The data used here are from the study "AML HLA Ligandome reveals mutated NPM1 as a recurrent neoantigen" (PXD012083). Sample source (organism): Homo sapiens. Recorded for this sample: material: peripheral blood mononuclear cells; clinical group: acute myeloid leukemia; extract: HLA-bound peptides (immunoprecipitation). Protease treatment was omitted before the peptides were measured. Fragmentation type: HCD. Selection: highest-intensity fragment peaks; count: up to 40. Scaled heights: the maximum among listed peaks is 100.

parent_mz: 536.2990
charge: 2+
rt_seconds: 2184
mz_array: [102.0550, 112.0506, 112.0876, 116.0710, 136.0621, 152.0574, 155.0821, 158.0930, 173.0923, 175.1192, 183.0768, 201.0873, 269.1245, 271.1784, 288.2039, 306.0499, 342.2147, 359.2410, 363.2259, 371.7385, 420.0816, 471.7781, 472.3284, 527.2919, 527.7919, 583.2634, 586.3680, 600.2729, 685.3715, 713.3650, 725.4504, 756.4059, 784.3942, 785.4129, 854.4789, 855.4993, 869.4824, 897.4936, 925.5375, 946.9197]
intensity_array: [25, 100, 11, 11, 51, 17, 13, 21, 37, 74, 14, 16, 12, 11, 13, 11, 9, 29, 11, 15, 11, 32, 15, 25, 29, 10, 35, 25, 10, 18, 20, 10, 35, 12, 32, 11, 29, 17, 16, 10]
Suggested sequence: EAERNIALR - 99%
Mass error: +0.2 ppm
Explained intensity: 60%
Backbone bonds with an ion: 8 of 8
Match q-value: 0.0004
Measured neutral mass: 1070.583 Da
Annotated peaks: y1 175.1192; a2 173.0923; y5 586.3680; b7 784.3942; y7-NH3 854.4789; y8(2+) 471.7781; y3 359.2410; p-NH3(2+) 527.7919; a1 102.0550; b5 600.2729; p-H2O(2+) 527.2919; y1-NH3 158.0930; b6 713.3650; b2 201.0873; y6(2+) 371.7385; y4 472.3284; b2-H2O 183.0768; y2 288.2039; imm R-NH3 112.0876; y2-NH3 271.1784; y6-NH3(2+) 363.2259; a7 756.4059; y3-NH3 342.2147